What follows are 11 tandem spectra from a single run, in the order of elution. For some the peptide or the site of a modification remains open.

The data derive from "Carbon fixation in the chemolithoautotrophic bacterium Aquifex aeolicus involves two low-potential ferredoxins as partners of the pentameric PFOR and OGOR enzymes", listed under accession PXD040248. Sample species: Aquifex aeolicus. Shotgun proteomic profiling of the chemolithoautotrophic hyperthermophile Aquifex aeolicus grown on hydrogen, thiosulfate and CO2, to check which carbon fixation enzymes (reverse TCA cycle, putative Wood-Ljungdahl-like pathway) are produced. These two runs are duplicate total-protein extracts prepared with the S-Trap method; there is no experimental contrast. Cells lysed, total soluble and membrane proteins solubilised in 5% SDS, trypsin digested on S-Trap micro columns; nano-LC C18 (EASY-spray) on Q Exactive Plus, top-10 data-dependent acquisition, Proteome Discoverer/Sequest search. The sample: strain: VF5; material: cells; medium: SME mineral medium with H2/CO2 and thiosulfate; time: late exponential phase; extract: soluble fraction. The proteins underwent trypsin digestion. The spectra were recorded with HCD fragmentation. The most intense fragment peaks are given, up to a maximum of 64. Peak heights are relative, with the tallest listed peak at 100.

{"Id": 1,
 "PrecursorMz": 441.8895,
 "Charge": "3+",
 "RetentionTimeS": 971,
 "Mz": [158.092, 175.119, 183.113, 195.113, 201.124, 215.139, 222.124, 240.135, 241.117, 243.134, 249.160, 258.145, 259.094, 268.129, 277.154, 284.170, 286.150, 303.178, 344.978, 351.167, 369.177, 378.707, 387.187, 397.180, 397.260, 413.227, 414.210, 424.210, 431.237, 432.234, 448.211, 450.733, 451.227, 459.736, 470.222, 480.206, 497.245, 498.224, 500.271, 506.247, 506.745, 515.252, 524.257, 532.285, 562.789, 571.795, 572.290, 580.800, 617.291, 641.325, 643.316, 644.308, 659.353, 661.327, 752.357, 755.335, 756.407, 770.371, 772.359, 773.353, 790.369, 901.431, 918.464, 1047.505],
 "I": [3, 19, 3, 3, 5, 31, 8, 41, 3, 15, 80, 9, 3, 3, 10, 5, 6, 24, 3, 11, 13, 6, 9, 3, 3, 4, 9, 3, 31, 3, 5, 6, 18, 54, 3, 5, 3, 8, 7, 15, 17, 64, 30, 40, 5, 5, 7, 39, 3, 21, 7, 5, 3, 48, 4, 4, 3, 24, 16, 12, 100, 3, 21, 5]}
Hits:
1. YLEKEETQQR: very high
Mass error: +0.0 ppm
Explained intensity: 79%
Bonds covered: 9 of 9
Precursor neutral mass: 1322.647 Da
Residues whose order the peaks leave open: none
What each peak is:
| m/z | ion |
|---|---|
| 175.119 | y1 |
| 303.178 | y2 |
| 431.237 | y3 |
| 532.285 | y4 |
| 661.327 | y5 |
| 790.369 | y6 |
| 918.464 | y7 |
| 459.736 | y7(2+) |
| 1047.505 | y8 |
| 524.257 | y8(2+) |
| 580.800 | y9(2+) |
| 277.154 | b2 |
| 158.092 | y1-17 |
| 286.150 | y2-17 |
| 413.227 | y3-18 |
| 414.210 | y3-17 |
| 515.252 | y4-17 |
| 643.316 | y5-18 |
| 772.359 | y6-18 |
| 901.431 | y7-17 |
| 450.733 | y7-18(2+) |
| 451.227 | y7-17(2+) |
| 571.795 | y9-18(2+) |
| 572.290 | y9-17(2+) |
| 249.160 | a2 |
| 215.139 | int LE-28 |
| 240.135 | int EK-18 |
| 243.134 | int LE |
| 258.145 | int EK |
| 259.094 | int EE |
| 369.177 | int EKE-18 |
| 387.187 | int EKE |
| 500.271 | int LEKE |

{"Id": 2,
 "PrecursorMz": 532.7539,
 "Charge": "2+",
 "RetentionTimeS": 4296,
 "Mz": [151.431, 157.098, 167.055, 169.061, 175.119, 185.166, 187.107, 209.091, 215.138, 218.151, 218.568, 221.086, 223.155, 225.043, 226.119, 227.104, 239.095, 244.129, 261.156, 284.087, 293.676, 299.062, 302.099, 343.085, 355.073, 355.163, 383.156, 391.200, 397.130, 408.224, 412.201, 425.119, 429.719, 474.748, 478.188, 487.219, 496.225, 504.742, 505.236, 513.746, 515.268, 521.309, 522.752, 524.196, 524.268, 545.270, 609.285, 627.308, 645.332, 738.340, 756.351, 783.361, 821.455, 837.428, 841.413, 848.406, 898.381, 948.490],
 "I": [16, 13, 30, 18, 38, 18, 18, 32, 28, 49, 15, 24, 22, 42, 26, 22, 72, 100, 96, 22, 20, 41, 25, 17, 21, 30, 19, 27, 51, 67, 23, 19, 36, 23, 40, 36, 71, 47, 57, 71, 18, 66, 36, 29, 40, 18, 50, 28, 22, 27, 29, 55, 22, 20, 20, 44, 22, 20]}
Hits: none found
Precursor neutral mass: 1063.493 Da

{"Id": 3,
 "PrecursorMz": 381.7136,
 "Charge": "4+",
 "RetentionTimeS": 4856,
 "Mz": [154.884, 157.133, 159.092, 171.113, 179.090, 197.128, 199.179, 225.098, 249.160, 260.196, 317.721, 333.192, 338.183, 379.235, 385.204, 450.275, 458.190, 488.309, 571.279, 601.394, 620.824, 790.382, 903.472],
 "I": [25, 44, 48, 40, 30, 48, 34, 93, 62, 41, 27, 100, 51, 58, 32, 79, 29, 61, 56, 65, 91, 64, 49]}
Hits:
1. IAVSHILGERDWK: high
Mass error: -0.2 ppm
Explained intensity: 39%
Bonds covered: 5 of 12
Precursor neutral mass: 1522.825 Da
Residues whose order the peaks leave open: I1-V3, H5-I6, G8-D11, W12-K13
What each peak is:
| m/z | ion |
|---|---|
| 333.192 | y2 |
| 790.382 | y6 |
| 903.472 | y7 |
| 385.204 | y9(3+) |
| 620.824 | y10(2+) |
| 157.133 | a2 |
| 338.183 | int SHI |
| 159.092 | W immonium |

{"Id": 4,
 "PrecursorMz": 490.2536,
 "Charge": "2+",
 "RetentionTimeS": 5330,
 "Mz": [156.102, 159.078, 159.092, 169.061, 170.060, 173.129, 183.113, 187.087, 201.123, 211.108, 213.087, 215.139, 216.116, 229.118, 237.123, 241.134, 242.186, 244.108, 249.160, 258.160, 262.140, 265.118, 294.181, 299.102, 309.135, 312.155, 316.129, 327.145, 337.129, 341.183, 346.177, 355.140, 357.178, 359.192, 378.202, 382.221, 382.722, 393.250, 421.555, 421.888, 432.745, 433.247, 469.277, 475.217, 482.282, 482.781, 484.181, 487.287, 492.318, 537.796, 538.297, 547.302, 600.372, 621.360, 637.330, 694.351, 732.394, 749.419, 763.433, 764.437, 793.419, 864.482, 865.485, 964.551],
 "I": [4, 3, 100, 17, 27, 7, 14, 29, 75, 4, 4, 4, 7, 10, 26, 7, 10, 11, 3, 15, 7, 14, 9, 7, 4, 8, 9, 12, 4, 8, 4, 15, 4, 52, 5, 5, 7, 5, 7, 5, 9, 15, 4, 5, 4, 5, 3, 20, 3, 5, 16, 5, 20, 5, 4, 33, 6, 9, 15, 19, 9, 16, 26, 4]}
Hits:
1. WVGFEVSR: moderate
Precursor neutral mass: 978.493 Da
What each peak is:
| m/z | ion |
|---|---|
| 637.330 | y5 |
| 694.351 | y6 |
| 793.419 | y7 |
| 237.123 | y4-17(2+) |
| 258.160 | a2 |
| 159.092 | W immonium |
Likely interfering peptide: EGWEVTYLKPDK/3 at m/z 488.92, with y2 262.140, y3 359.192, y4 487.287, y5 600.372, y6 763.433, y7 864.482

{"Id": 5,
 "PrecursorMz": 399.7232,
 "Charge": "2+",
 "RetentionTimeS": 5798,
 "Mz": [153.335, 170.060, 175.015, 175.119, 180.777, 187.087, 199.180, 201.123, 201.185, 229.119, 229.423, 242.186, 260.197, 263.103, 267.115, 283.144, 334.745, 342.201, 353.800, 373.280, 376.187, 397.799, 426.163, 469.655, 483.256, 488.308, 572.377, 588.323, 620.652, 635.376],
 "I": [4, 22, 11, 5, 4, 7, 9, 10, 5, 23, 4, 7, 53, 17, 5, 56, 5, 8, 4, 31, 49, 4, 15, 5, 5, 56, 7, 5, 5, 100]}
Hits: none found
Precursor neutral mass: 797.432 Da

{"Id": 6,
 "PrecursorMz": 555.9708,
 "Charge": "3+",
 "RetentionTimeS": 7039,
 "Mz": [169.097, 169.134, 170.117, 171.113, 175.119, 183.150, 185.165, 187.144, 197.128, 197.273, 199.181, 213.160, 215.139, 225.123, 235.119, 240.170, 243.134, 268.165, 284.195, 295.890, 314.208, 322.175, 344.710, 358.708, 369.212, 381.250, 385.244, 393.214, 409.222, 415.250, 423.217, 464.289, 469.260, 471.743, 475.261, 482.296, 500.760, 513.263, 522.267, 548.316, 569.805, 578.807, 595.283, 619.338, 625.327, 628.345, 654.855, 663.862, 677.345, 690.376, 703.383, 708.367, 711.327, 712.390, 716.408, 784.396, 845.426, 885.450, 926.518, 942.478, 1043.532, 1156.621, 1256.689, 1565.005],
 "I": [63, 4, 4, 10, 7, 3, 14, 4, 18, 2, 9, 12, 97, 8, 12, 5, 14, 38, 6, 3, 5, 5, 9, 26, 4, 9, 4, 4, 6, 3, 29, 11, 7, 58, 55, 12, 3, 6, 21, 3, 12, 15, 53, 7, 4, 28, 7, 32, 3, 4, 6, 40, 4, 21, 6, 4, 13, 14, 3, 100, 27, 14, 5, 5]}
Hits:
1. EIPAVLTPHIGEFSR: very high
Mass error: +1.2 ppm
Explained intensity: 84%
Bonds covered: 11 of 14
Precursor neutral mass: 1664.891 Da
Residues whose order the peaks leave open: E1-I2, G11-E12, F13-S14
What each peak is:
| m/z | ion |
|---|---|
| 175.119 | y1 |
| 409.222 | y3 |
| 595.283 | y5 |
| 708.367 | y6 |
| 845.426 | y7 |
| 423.217 | y7(2+) |
| 942.478 | y8 |
| 471.743 | y8(2+) |
| 1043.532 | y9 |
| 522.267 | y9(2+) |
| 1156.621 | y10 |
| 578.807 | y10(2+) |
| 628.345 | y11(2+) |
| 663.862 | y12(2+) |
| 712.390 | y13(2+) |
| 475.261 | y13(3+) |
| 243.134 | b2 |
| 513.263 | y9-18(2+) |
| 569.805 | y10-18(2+) |
| 619.338 | y11-18(2+) |
| 654.855 | y12-18(2+) |
| 703.383 | y13-18(2+) |
| 225.123 | b2-18 |
| 322.175 | b3-18 |
| 393.214 | b4-18 |
| 215.139 | a2 |
| 169.097 | int PA |
| 171.113 | int AV |
| 185.165 | int VL-28 |
| 213.160 | int VL |
| 235.119 | int PH |
| 268.165 | int PAV |
| 284.195 | int AVL |
| 314.208 | int VLT |
| 381.250 | int IPAV |
| 385.244 | int AVLT |
| 482.296 | int PAVLT |

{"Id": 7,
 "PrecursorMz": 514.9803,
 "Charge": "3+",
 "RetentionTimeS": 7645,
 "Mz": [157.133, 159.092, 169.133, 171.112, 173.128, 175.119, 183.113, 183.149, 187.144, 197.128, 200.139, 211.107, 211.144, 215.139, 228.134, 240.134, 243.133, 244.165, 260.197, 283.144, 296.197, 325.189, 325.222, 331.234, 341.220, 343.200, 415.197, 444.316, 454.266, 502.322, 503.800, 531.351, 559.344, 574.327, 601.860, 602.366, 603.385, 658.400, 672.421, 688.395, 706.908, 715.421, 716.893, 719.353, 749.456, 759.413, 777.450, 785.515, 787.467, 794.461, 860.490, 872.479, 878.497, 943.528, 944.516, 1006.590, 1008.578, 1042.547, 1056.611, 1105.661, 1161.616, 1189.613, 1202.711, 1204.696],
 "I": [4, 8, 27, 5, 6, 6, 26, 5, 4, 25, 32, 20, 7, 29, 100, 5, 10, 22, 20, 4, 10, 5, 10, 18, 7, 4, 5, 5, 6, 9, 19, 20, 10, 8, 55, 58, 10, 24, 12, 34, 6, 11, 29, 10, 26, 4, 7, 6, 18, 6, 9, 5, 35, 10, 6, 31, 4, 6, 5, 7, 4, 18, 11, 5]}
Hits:
1. LNLPVKEFASIALK: very high
Mass error: +0.6 ppm
Explained intensity: 63%
Bonds covered: 11 of 13
Precursor neutral mass: 1541.919 Da
Residues whose order the peaks leave open: F8-A9, L13-K14
What each peak is:
| m/z | ion |
|---|---|
| 260.197 | y2 |
| 331.234 | y3 |
| 444.316 | y4 |
| 531.351 | y5 |
| 749.456 | y7 |
| 878.497 | y8 |
| 1006.590 | y9 |
| 503.800 | y9(2+) |
| 1105.661 | y10 |
| 1202.711 | y11 |
| 601.860 | y11(2+) |
| 658.400 | y12(2+) |
| 715.421 | y13(2+) |
| 228.134 | b2 |
| 341.220 | b3 |
| 860.490 | y8-18 |
| 706.908 | y13-17(2+) |
| 211.107 | b2-17 |
| 777.450 | b7-17 |
| 200.139 | a2 |
| 169.133 | int PV-28 |
| 183.149 | int LP-28 |
| 197.128 | int PV |
| 211.144 | int LP |
| 325.189 | int NLP |
| 325.222 | int PVK |
| 343.200 | int ASIA |
| 454.266 | int PVKE |
| 602.366 | y11(2+) iso1 |

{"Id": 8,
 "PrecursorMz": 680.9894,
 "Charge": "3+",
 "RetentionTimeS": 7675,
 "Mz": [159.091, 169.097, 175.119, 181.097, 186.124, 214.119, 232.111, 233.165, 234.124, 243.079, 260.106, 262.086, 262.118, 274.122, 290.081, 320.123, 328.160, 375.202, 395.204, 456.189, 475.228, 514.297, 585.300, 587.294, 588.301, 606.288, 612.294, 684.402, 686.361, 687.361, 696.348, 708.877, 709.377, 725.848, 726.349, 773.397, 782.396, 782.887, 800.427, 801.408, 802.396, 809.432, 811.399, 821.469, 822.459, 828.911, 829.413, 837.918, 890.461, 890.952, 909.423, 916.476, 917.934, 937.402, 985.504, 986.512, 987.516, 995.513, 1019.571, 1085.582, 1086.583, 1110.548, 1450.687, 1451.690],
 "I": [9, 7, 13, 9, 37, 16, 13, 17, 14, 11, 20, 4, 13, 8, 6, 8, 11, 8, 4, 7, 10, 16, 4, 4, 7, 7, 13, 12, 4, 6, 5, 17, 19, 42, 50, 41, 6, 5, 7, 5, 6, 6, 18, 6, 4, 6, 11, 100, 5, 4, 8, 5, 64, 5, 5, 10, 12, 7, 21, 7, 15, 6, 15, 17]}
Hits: unidentified
Precursor neutral mass: 2039.946 Da

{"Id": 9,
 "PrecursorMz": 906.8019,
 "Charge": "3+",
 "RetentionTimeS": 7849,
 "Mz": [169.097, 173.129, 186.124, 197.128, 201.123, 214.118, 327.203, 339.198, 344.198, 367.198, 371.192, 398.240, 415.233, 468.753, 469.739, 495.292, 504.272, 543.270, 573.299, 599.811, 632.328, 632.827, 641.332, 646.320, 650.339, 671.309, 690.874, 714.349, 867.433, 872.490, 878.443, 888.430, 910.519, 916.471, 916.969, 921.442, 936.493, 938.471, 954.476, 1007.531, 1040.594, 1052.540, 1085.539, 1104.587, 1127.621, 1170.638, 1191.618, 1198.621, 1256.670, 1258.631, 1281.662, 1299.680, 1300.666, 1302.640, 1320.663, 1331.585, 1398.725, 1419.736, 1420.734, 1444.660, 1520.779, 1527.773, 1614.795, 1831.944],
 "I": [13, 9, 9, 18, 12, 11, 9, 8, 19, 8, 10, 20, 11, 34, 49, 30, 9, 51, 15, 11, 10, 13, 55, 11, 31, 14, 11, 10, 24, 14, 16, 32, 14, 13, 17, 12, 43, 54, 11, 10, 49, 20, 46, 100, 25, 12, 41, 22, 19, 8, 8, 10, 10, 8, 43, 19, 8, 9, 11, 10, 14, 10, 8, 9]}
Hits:
1. QAERGEPVAFITVESPAPFVTM[Oxidation]GLR: high
Mass error: -0.3 ppm
Explained intensity: 71%
Bonds covered: 11 of 24
Precursor neutral mass: 2717.384 Da
Residues whose order the peaks leave open: Q1-E6, P7-V8, P18-R25
What each peak is:
| m/z | ion |
|---|---|
| 936.493 | y8 |
| 468.753 | y8(2+) |
| 1007.531 | y9 |
| 504.272 | y9(2+) |
| 1104.587 | y10 |
| 1191.618 | y11 |
| 1320.663 | y12 |
| 1419.736 | y13 |
| 1520.779 | y14 |
| 671.309 | b6 |
| 867.433 | b8 |
| 938.471 | b9 |
| 469.739 | b9(2+) |
| 1085.539 | b10 |
| 543.270 | b10(2+) |
| 1198.621 | b11 |
| 599.811 | b11(2+) |
| 1299.680 | b12 |
| 650.339 | b12(2+) |
| 1398.725 | b13 |
| 1527.773 | b14 |
| 1614.795 | b15 |
| 1040.594 | y10-64 |
| 1127.621 | y11-64 |
| 1256.670 | y12-64 |
| 1302.640 | y12-18 |
| 921.442 | b9-17 |
| 1281.662 | b12-18 |
| 641.332 | b12-18(2+) |
| 690.874 | b13-18(2+) |
| 169.097 | int PA |
| 173.129 | int TV-28 |
| 197.128 | int PV |
| 201.123 | int TV |
| 344.198 | int PFV |
| 415.233 | int PVAF |
| 1420.734 | y13 iso1 |

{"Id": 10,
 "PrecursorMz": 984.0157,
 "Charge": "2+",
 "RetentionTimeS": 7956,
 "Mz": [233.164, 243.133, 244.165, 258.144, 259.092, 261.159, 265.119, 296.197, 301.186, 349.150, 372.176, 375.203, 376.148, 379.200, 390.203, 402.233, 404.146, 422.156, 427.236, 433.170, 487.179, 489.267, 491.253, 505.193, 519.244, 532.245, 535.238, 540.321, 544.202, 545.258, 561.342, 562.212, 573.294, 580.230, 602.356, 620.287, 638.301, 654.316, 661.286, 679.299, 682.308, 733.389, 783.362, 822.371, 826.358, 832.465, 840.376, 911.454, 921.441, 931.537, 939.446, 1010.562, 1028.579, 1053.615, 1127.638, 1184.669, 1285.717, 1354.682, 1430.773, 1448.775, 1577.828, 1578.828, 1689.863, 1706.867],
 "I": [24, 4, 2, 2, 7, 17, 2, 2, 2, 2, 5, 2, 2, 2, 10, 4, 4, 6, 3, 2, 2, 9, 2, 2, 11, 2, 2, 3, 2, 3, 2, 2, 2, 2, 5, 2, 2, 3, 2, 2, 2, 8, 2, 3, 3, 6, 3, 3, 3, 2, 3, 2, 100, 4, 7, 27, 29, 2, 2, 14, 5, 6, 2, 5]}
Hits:
1. FIEEYTGVPVVMLSTGPK: very high
Mass error: +2.4 ppm
Explained intensity: 89%
Bonds covered: 15 of 17
Precursor neutral mass: 1966.017 Da
Residues whose order the peaks leave open: F1-I2, P17-K18
What each peak is:
| m/z | ion |
|---|---|
| 244.165 | y2 |
| 301.186 | y3 |
| 402.233 | y4 |
| 489.267 | y5 |
| 602.356 | y6 |
| 733.389 | y7 |
| 832.465 | y8 |
| 931.537 | y9 |
| 1028.579 | y10 |
| 1127.638 | y11 |
| 1184.669 | y12 |
| 1285.717 | y13 |
| 1448.775 | y14 |
| 1577.828 | y15 |
| 1706.867 | y16 |
| 261.159 | b2 |
| 390.203 | b3 |
| 519.244 | b4 |
| 682.308 | b5 |
| 783.362 | b6 |
| 840.376 | b7 |
| 939.446 | b8 |
| 1010.562 | y10-18 |
| 1430.773 | y14-18 |
| 822.371 | b7-18 |
| 921.441 | b8-18 |
| 233.164 | a2 |
| 491.253 | a4 |
| 654.316 | a5 |
| 911.454 | a8 |
| 243.133 | int IE |
| 258.144 | int TGV |
| 259.092 | int EE |
| 265.119 | int YT |
| 296.197 | int VPV |
| 372.176 | int IEE |
| 404.146 | int EEY-18 |
| 422.156 | int EEY |
| 427.236 | int PVVM |
| 535.238 | int IEEY |
| 540.321 | int PVVML |
| 1578.828 | y15 iso1 |

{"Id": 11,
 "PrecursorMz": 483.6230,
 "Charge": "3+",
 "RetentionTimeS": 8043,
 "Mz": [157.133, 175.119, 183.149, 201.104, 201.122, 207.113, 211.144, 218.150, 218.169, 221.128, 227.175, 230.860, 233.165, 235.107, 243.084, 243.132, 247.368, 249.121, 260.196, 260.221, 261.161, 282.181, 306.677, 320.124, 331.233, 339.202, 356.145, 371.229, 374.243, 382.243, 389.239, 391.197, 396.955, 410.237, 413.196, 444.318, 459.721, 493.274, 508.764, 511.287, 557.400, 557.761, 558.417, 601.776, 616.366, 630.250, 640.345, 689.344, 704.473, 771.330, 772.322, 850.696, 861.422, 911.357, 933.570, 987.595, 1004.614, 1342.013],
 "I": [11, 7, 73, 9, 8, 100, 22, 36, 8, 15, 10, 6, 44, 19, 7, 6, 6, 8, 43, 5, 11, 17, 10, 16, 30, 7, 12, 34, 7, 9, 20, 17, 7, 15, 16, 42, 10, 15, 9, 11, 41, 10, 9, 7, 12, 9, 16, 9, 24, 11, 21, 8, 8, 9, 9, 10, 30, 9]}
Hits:
1. AYPIAGATFILLAK: very high
Mass error: +2.3 ppm
Explained intensity: 40%
Bonds covered: 8 of 13
Precursor neutral mass: 1447.847 Da
Residues whose order the peaks leave open: A1-Y2, P3-I4, G6-T8, A13-K14
What each peak is:
| m/z | ion |
|---|---|
| 218.150 | y2 |
| 331.233 | y3 |
| 444.318 | y4 |
| 557.400 | y5 |
| 704.473 | y6 |
| 933.570 | y9 |
| 1004.614 | y10 |
| 235.107 | b2 |
| 201.122 | y2-17 |
| 987.595 | y10-17 |
| 207.113 | a2 |
| 282.181 | int PIA |
| 339.202 | int PIAG |
| 374.243 | int FIL |
| 410.237 | int PIAGA |
| 511.287 | int PIAGAT |